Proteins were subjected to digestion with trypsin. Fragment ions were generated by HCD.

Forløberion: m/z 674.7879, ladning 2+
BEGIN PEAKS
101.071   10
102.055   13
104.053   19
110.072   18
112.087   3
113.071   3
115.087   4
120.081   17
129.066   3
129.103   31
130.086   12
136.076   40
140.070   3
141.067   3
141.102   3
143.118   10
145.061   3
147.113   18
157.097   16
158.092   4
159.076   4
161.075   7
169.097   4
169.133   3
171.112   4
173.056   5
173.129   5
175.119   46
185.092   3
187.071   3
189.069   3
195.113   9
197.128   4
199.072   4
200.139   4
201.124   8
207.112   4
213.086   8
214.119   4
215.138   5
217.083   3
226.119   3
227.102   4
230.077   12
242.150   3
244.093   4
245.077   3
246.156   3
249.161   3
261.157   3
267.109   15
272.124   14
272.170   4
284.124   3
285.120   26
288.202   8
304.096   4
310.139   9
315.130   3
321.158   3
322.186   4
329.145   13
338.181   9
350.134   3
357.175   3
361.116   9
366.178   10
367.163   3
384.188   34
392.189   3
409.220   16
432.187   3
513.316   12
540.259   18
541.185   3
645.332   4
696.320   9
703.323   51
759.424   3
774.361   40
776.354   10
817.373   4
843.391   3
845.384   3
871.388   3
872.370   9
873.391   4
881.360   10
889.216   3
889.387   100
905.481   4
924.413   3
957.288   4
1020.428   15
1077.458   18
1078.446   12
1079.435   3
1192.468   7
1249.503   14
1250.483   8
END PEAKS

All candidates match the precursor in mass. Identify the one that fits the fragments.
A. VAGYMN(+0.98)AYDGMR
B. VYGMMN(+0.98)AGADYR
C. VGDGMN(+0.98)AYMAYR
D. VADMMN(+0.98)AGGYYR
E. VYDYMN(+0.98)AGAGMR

VGDGMN(+0.98)AYMAYR (C). How many b and y ions match? 3 for A, 3 for B, 14 for C, 4 for D and 2 for E.

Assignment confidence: 99%
Annotation: imm M at 104.05, imm R-NH3 at 112.09, a2 at 129.10, imm Y at 136.08, internal GD-CO at 145.06, b2 at 157.10, y1-NH3 at 158.09, internal N(+0.98)A-CO at 159.08, internal GM-CO at 161.08, internal GD at 173.06, y1 at 175.12, internal N(+0.98)A at 187.07, internal GM at 189.07, internal GDG at 230.08, b3 at 272.12, internal DGM at 304.10, y2-NH3 at 321.16, b4 at 329.15, y2 at 338.18, internal N(+0.98)AY at 350.13, internal GDGM at 361.12, y3-NH3 at 392.19, y3 at 409.22, y4 at 540.26, y5 at 703.32, y6 at 774.36, y7 at 889.39, y8 at 1020.43, y9 at 1077.46, y10 at 1192.47, y11 at 1249.50